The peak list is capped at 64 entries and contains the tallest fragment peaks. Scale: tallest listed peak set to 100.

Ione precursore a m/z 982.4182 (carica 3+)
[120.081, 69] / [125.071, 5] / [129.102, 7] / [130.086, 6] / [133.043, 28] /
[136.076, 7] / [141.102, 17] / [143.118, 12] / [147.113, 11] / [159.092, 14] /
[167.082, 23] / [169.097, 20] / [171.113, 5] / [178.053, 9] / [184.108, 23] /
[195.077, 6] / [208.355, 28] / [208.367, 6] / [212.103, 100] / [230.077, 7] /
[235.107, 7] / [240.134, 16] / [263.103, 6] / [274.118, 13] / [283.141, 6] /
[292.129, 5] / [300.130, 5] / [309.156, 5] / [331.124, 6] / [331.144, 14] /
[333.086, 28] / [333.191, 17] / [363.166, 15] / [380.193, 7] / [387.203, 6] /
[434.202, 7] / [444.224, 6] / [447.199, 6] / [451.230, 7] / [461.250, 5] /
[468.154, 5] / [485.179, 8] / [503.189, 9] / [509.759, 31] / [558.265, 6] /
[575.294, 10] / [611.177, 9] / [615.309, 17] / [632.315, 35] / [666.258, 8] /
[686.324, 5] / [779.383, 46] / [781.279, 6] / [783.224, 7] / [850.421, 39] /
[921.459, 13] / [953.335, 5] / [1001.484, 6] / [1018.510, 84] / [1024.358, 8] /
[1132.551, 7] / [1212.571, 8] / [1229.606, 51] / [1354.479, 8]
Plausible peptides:
1. GLC(cam)GDYDGDATNDFGSAPNPAAFGNQWK (prob. 99%)
Formula: C127H177N35O45S
Calculated monoisotopic mass: 2944.2359 Da
Precursor mass error: -1.0 ppm
Matched intensity: 89%
Bonds covered: 19 of 27
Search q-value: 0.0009
Observed mass: 2944.233 Da
Peaks accounted for:
[120.081, 69] "immonium F" / [125.071, 5] "n/a" / [129.102, 7] "y1-H2O" / [130.086, 6] "y1-NH3" / [133.043, 28] "immonium C(cam)" /
[136.076, 7] "immonium Y" / [141.102, 17] "int(AP-CO)" / [143.118, 12] "a2" / [147.113, 11] "y1" / [159.092, 14] "immonium W" /
[167.082, 23] "n/a" / [169.097, 20] "int(AP)" / [171.113, 5] "b2" / [178.053, 9] "n/a" / [184.108, 23] "int(PN-CO)" /
[195.077, 6] "n/a" / [208.355, 28] "n/a" / [208.367, 6] "n/a" / [212.103, 100] "int(PN)" / [230.077, 7] "int(ND)" /
[235.107, 7] "int(DF-CO)" / [240.134, 16] "int(PAA)" / [263.103, 6] "int(DF)" / [274.118, 13] "int(FGS-H2O)" / [283.141, 6] "int(APN)" /
[292.129, 5] "int(FGS)" / [300.130, 5] "int(GNQ)" / [309.156, 5] "int(PNP)" / [331.124, 6] "int(TND)" / [331.144, 14] "b3" /
[333.086, 28] "int(C(cam)GD)" / [333.191, 17] "y2" / [363.166, 15] "int(FGSA)" / [380.193, 7] "int(APNP)" / [387.203, 6] "int(PAAF)" /
[434.202, 7] "n/a" / [444.224, 6] "y3-NH3" / [447.199, 6] "int(FGNQ)" / [451.230, 7] "int(PNPAA)" / [461.250, 5] "y3" /
[468.154, 5] "n/a" / [485.179, 8] "b5-H2O" / [503.189, 9] "b5" / [509.759, 31] "y9++" / [558.265, 6] "y4-NH3" /
[575.294, 10] "y4" / [611.177, 9] "n/a" / [615.309, 17] "y11++" / [632.315, 35] "y5" / [666.258, 8] "b6" /
[686.324, 5] "n/a" / [779.383, 46] "y6" / [781.279, 6] "b7" / [783.224, 7] "n/a" / [850.421, 39] "y7" /
[921.459, 13] "y8" / [953.335, 5] "b9" / [1001.484, 6] "y9-NH3" / [1018.510, 84] "y9" / [1024.358, 8] "b10" /
[1132.551, 7] "y10" / [1212.571, 8] "y11-NH3" / [1229.606, 51] "y11" / [1354.479, 8] "b13"

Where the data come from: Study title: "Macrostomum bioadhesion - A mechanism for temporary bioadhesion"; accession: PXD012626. The analysed material came from Macrostomum lignano. Conditions of this sample: strain: DV1; material: adhesive footprints. Proteolysis was carried out with trypsin. Measured on Q Exactive (HCD).